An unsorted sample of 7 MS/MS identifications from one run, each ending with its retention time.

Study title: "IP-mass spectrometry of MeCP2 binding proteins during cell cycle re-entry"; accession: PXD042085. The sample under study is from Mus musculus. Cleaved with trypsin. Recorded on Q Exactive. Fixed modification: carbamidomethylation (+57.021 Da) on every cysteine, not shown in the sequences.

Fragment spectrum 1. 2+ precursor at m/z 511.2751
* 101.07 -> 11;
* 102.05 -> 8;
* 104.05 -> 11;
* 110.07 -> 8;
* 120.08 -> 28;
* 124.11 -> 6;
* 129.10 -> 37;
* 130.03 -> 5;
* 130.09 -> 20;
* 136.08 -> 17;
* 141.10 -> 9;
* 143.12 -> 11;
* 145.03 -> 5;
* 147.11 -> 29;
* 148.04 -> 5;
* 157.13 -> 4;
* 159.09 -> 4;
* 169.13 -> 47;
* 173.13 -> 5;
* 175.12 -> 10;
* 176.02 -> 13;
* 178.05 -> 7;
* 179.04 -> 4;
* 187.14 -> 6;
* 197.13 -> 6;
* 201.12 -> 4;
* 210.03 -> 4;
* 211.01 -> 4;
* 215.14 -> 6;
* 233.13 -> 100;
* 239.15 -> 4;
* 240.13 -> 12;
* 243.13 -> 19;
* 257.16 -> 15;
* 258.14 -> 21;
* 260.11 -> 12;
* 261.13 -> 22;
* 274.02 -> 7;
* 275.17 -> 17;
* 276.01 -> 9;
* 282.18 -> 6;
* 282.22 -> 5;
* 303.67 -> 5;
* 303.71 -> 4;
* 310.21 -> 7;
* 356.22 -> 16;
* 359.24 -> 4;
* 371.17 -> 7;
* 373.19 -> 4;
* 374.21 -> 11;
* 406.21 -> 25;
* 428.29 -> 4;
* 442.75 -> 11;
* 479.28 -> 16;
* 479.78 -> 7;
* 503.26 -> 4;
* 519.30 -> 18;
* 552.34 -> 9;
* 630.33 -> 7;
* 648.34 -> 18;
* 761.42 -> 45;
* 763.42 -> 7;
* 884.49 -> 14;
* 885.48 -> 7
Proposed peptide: M[Oxidation]ILEIMQK
Est. probability: 0.99
Labelled peaks:
101.07,imm Q
102.05,imm E
104.05,imm M
129.10,y1-H2O+
130.09,y1-NH3+
147.11,y1+
197.13,b2-CH4SO+
215.14,internal LE-CO
233.13,a2+
243.13,internal LE
257.16,y2-H2O+
258.14,y2-NH3+
260.11,internal MQ
261.13,b2+
275.17,y2+
310.21,b3-CH4SO+
356.22,internal ILE
373.19,internal IMQ
374.21,b3+
406.21,y3+
503.26,b4+
519.30,y4+
552.34,b5-CH4SO+
630.33,y5-H2O+
648.34,y5+
761.42,y6+
RT (min): 37.3

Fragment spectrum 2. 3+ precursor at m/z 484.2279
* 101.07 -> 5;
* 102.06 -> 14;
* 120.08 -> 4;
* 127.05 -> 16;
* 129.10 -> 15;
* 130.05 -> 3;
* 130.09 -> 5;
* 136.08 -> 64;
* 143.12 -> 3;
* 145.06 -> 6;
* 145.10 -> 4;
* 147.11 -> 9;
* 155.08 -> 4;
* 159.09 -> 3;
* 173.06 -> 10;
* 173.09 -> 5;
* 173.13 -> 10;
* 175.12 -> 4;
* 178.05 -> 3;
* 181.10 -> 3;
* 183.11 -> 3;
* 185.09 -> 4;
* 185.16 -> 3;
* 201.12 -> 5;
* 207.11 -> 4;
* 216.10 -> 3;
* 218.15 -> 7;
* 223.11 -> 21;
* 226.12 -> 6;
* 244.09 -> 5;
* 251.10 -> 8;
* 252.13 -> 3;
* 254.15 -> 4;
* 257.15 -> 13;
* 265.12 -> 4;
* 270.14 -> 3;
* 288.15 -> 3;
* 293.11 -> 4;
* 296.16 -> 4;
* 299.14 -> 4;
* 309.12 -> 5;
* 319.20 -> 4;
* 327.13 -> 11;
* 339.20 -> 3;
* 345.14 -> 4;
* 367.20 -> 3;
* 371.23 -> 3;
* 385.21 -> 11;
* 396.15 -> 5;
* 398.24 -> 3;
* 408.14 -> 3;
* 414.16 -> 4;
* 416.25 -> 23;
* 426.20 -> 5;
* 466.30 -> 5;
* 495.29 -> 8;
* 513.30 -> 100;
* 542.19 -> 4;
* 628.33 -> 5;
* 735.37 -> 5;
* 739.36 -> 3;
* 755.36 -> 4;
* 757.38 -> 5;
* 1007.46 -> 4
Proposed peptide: GDATVSYEDPPTAK
Est. probability: 0.99
Labelled peaks:
102.06,imm E
129.10,y1-H2O+
130.09,y1-NH3+
136.08,imm Y
145.06,a2+
145.10,internal AT-CO
147.11,y1+
155.08,internal AT-H2O
173.06,b2+
173.09,internal AT
201.12,y2-NH3+
216.10,a3+
218.15,y2+
223.11,internal SY-CO
244.09,b3+
251.10,internal SY
252.13,internal PTA-H2O
257.15,y5++
265.12,internal YE-CO
270.14,internal PTA
288.15,internal TVS
293.11,internal YE
296.16,internal PPT
319.20,y3+
327.13,b4-H2O+
345.14,b4+
367.20,internal PPTA
398.24,y4-H2O+
408.14,internal YED
416.25,y4+
426.20,b5-H2O+
495.29,y5-H2O+
513.30,y5+
628.33,y6+
739.36,y7-H2O+
757.38,y7+
1007.46,y9+
RT (min): 22.7

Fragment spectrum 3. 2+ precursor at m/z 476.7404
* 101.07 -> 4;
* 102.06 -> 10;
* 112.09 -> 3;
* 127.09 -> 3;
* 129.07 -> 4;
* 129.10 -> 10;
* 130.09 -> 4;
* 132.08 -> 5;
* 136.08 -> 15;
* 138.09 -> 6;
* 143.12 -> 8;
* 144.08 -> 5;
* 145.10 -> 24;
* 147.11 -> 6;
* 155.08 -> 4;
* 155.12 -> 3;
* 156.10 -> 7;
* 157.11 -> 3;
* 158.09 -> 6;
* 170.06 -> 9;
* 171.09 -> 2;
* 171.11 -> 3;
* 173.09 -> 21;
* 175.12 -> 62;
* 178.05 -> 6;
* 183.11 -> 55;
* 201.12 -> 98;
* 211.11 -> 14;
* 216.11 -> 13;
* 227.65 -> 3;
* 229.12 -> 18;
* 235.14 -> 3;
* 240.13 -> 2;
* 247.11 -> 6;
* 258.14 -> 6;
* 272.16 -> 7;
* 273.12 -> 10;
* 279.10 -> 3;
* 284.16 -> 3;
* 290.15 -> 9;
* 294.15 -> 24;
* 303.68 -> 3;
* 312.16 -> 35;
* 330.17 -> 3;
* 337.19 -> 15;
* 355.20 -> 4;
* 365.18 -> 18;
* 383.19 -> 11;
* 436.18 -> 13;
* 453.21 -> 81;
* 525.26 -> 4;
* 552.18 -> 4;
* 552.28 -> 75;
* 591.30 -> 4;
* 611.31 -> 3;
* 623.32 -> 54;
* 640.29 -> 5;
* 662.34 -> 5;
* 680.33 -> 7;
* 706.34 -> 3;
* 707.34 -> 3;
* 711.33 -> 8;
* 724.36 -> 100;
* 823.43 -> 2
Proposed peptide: EVTAVYDR
Est. probability: 0.99
Labelled peaks:
102.06,a1+
112.09,imm R-NH3
136.08,imm Y
143.12,internal AV-CO
145.10,internal TA-CO
155.08,internal TA-H2O
157.11,y1-H2O+
158.09,y1-NH3+
171.11,internal AV
173.09,internal TA
175.12,y1+
201.12,a2+
211.11,b2-H2O+
229.12,b2+
272.16,internal VTA
273.12,y2-NH3+
279.10,internal YD
290.15,y2+
330.17,b3+
383.19,b4-H2O+
436.18,y3-NH3+
453.21,y3+
552.28,y4+
623.32,y5+
707.34,y6-NH3+
724.36,y6+
823.43,y7+
RT (min): 19.1

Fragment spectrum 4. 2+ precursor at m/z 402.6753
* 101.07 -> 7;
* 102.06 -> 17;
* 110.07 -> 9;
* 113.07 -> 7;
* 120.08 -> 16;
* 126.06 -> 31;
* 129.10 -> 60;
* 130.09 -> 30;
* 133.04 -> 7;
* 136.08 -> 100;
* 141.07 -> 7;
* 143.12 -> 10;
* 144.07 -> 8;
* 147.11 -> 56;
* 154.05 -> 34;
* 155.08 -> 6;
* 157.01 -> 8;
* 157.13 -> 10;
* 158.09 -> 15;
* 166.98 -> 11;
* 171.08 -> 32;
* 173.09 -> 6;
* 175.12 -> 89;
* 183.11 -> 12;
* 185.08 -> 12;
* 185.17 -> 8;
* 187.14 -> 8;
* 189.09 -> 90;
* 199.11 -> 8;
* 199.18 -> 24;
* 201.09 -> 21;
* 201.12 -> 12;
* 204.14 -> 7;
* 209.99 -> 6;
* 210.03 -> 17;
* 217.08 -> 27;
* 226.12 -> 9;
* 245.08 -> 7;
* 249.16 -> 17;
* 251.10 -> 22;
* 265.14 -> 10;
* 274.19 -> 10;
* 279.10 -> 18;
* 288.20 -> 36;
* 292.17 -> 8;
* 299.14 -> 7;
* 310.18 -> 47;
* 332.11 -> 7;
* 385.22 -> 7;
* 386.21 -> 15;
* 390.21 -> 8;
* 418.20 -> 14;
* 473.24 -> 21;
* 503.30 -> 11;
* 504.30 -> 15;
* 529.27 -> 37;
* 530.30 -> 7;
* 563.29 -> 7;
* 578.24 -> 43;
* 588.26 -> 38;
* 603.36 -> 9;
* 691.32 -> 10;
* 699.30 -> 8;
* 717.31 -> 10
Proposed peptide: TDDSNPR
Est. probability: 0.85
Labelled peaks:
158.09,y1-NH3+
175.12,y1+
189.09,a2+
217.08,b2+
332.11,b3+
386.21,y3+
473.24,y4+
588.26,y5+
RT (min): 13.0

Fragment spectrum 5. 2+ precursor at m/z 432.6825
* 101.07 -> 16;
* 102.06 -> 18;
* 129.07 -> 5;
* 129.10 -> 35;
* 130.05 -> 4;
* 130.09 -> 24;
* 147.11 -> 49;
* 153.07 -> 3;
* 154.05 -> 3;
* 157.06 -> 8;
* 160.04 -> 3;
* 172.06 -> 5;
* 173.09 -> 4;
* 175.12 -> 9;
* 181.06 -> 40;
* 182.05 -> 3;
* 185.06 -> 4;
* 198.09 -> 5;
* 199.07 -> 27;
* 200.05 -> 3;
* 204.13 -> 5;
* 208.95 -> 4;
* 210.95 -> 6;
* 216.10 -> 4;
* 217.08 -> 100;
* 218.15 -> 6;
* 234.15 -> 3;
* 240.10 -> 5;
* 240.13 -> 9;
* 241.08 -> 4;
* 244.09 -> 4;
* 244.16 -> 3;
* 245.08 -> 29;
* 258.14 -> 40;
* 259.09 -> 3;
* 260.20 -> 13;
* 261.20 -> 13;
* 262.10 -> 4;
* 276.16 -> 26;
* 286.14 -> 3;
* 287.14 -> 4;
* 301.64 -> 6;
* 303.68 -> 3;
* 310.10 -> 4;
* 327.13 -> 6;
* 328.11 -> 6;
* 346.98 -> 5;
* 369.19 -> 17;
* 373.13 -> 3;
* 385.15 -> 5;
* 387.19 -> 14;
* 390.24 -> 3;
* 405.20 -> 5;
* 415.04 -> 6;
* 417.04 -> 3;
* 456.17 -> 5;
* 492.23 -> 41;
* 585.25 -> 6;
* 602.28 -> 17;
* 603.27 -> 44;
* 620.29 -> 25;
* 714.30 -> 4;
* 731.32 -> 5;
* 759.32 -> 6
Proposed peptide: DEQSEEK
Est. probability: 0.98
Labelled peaks:
101.07,imm Q
102.06,imm E
129.10,y1-H2O+
130.09,y1-NH3+
147.11,y1+
198.09,internal QS-H2O
216.10,internal QS
217.08,a2+
241.08,internal EE-H2O
245.08,b2+
258.14,y2-H2O+
259.09,internal EE
276.16,y2+
301.64,y5-H2O++
373.13,b3+
387.19,y3-H2O+
405.20,y3+
492.23,y4+
602.28,y5-H2O+
603.27,y5-NH3+
620.29,y5+
731.32,y6-H2O+
RT (min): 4.9

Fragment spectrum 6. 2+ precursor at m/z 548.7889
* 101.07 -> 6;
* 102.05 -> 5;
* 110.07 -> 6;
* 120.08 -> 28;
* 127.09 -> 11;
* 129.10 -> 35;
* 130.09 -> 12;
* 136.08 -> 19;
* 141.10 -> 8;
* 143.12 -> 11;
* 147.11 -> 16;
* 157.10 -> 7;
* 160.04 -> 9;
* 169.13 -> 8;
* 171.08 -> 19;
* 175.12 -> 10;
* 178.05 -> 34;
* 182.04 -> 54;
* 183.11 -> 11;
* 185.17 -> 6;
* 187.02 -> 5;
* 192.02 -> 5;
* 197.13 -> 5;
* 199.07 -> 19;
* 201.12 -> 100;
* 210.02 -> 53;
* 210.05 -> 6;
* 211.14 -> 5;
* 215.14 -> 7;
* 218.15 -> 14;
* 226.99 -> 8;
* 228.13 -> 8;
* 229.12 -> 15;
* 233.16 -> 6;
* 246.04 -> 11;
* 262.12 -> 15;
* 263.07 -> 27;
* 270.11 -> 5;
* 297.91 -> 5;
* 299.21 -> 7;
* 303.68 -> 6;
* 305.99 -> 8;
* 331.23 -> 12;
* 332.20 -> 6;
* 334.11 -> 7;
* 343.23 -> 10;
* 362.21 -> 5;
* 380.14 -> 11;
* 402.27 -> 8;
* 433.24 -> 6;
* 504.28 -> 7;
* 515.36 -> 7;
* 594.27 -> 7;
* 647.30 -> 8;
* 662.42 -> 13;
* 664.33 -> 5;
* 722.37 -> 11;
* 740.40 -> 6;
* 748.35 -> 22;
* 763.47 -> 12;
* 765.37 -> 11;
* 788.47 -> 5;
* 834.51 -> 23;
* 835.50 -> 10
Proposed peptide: DM[Oxidation]ATFLALAK
Est. probability: 0.99
Labelled peaks:
120.08,imm F
129.10,y1-H2O+
130.09,y1-NH3+
147.11,y1+
199.07,b2-CH4SO+
201.12,y2-NH3+
218.15,y2+
263.07,b2+
270.11,b3-CH4SO+
331.23,y3+
332.20,internal FLA
334.11,b3+
362.21,internal TFL
433.24,internal ATFL
515.36,y5+
662.42,y6+
763.47,y7+
834.51,y8+
RT (min): 46.1

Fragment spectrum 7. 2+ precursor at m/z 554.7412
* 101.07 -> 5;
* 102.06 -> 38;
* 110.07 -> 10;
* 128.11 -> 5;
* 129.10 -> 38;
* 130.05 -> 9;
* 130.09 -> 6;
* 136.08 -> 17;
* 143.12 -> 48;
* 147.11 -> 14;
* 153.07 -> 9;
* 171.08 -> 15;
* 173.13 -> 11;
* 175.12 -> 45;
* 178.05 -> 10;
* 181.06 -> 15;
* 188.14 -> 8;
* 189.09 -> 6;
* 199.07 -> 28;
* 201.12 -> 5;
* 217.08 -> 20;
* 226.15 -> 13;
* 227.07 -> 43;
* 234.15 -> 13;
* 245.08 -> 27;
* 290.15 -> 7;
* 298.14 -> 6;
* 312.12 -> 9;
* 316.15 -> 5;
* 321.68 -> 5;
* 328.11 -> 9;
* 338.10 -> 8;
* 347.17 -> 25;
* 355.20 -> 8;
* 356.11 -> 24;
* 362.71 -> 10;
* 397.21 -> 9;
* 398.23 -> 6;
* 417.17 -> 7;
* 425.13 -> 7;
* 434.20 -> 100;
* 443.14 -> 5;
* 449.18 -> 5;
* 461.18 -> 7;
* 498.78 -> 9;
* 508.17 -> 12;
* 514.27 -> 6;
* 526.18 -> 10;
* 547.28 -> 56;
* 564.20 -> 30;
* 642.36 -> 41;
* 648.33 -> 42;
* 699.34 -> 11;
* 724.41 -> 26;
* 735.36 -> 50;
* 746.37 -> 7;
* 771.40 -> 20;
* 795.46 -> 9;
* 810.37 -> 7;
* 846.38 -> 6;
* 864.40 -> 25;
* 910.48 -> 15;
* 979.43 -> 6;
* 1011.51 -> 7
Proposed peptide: EDESTISGDR
Est. probability: 0.99
Labelled peaks:
102.06,a1+
171.08,internal ST-H2O
173.13,internal IS-CO
175.12,y1+
189.09,internal ST
201.12,internal IS
217.08,a2+
227.07,b2-H2O+
245.08,b2+
290.15,y2+
347.17,y3+
356.11,b3-H2O+
417.17,y4-NH3+
434.20,y4+
443.14,b4-H2O+
547.28,y5+
648.33,y6+
735.36,y7+
864.40,y8+
979.43,y9+
RT (min): 11.2